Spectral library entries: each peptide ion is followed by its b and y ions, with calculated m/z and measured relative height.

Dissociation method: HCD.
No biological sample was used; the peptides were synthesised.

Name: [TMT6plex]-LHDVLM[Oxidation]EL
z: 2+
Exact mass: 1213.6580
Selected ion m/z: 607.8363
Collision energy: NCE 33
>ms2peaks
132.10 / 4% "y1", 343.25 / 8% "b1", 347.71 / 86% "b4^2", 404.25 / 83% "b5^2", 408.18 / 23% "y3", 477.77 / 100% "b6^2"
480.31 / 10% "b2", 521.26 / 4% "y4", 542.29 / 37% "b7^2", 595.34 / 59% "b3", 694.41 / 67% "b4", 807.49 / 56% "b5"
954.53 / 11% "b6", 1083.57 / 2% "b7"
//

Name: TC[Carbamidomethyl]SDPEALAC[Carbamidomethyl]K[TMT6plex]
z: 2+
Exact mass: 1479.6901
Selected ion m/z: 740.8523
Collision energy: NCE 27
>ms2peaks
262.09 / 53% "b2", 349.12 / 9% "b3", 376.28 / 30% "y1", 464.14 / 45% "b4", 509.28 / 64% "y7^2", 536.31 / 54% "y2"
566.80 / 6% "y8^2", 607.34 / 100% "y3", 610.31 / 4% "y9^2", 690.24 / 8% "b6", 720.43 / 63% "y4", 761.28 / 22% "b7"
791.46 / 34% "y5", 874.36 / 18% "b8", 920.51 / 9% "y6", 945.40 / 8% "b9", 1017.56 / 94% "y7", 1132.59 / 7% "y8"
1219.62 / 26% "y9"
//

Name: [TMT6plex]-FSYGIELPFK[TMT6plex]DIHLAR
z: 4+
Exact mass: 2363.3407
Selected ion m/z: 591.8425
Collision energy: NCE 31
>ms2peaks
175.12 / 2% "y1", 248.65 / 2% "y4^2", 305.20 / 3% "y5^2", 359.24 / 1% "y3", 442.60 / 18% "y9^3", 464.27 / 3% "b2"
480.30 / 4% "y10^3", 496.30 / 4% "y4", 541.34 / 4% "y7^2", 609.38 / 4% "y5", 614.87 / 6% "y8^2", 627.33 / 4% "b3"
663.40 / 100% "y9^2", 684.36 / 33% "b4", 719.94 / 15% "y10^2", 724.41 / 1% "y6", 784.46 / 17% "y11^2", 797.44 / 17% "b5"
841.00 / 1% "y12^2", 869.51 / 1% "y13^2", 878.49 / 3% "b11^2", 926.48 / 33% "b6", 1039.57 / 5% "b7"
//

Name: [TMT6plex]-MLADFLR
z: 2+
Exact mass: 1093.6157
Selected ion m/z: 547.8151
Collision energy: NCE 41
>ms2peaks
175.12 / 57% "y1", 288.20 / 5% "y2", 361.21 / 23% "b1", 435.27 / 55% "y3", 474.29 / 17% "b2", 545.33 / 13% "b3"
550.30 / 3% "y4", 621.34 / 6% "y5", 660.36 / 100% "b4", 734.42 / 10% "y6", 807.43 / 20% "b5"
//

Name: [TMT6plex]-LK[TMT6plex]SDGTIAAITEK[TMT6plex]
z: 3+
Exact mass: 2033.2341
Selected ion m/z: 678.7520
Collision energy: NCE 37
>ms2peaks
303.69 / 1% "y3^2", 343.25 / 6% "b1", 350.76 / 4% "b2^2", 376.28 / 37% "y1", 394.28 / 2% "b3^2", 451.79 / 72% "b4^2"
480.30 / 14% "b5^2", 505.32 / 28% "y2", 530.82 / 84% "b6^2", 587.37 / 61% "b7^2", 606.37 / 81% "y3", 622.88 / 100% "b8^2"
658.40 / 79% "b9^2", 700.51 / 1% "b2", 714.94 / 12% "b10^2", 719.45 / 33% "y4", 765.47 / 4% "b11^2", 790.49 / 33% "y5"
846.50 / 6% "y12^2", 861.52 / 34% "y6", 902.57 / 8% "b4", 959.59 / 2% "b5", 974.61 / 7% "y7", 1060.64 / 13% "b6"
1075.66 / 2% "y8", 1132.68 / 12% "y9", 1173.72 / 5% "b7", 1244.76 / 8% "b8", 1247.70 / 1% "y10", 1315.80 / 8% "b9"
1334.74 / 3% "y11", 1428.88 / 3% "b10"
//

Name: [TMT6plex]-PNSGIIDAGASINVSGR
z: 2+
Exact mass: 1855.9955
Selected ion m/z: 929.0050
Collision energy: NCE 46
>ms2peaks
175.12 / 66% "y1", 232.14 / 20% "y2", 319.17 / 24% "y3", 418.24 / 20% "y4", 441.27 / 46% "b2", 528.30 / 28% "b3"
532.28 / 10% "y5", 585.32 / 100% "b4", 645.37 / 18% "y6", 698.40 / 79% "b5", 811.49 / 24% "b6", 860.46 / 13% "y9"
926.51 / 44% "b7", 931.50 / 100% "y10", 1054.57 / 19% "b9"
//